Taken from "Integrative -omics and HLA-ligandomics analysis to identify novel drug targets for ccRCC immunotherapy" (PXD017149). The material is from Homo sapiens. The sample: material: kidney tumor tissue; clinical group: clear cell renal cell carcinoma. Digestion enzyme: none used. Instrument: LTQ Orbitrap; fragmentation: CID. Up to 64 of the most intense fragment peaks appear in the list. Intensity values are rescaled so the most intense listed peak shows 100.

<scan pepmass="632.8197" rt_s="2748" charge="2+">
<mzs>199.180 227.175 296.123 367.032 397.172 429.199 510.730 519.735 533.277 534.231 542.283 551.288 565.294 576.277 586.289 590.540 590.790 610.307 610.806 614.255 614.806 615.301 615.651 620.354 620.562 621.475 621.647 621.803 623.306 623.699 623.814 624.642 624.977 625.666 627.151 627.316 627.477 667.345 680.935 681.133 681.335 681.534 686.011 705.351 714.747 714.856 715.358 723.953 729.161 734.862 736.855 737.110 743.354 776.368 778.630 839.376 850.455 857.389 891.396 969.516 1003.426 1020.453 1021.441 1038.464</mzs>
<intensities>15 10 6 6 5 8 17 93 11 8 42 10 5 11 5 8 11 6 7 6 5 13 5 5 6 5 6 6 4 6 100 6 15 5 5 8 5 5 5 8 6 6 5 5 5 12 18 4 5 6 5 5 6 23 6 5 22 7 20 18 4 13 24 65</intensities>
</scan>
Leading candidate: LIFDNKHTNY
P(correct): 99%
Chemical formula: C58H85N15O17
Theoretical neutral mass: 1263.6248 Da
Intensity explained: 63%
Cleavages seen: 8 of 9
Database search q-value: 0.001
Observed mass: 1263.625 Da
Residues whose order the peaks leave open: N5-K6
Annotation: y2 (296.123) | y3 (397.172) | y4 (534.231) | y6 (776.368) | y7 (891.396) | y8 (1038.464) | y8 2+ (519.735) | y9 2+ (576.277) | b2 (227.175) | b8 (969.516) | b9 2+ (542.283) | y8-H2O (1020.453) | y8-NH3 (1021.441) | y8-H2O 2+ (510.730) | b5-NH3 (586.289) | b7-H2O (850.455) | b9-H2O 2+ (533.277) | a2 (199.180) | parent-H2O 2+ (623.814)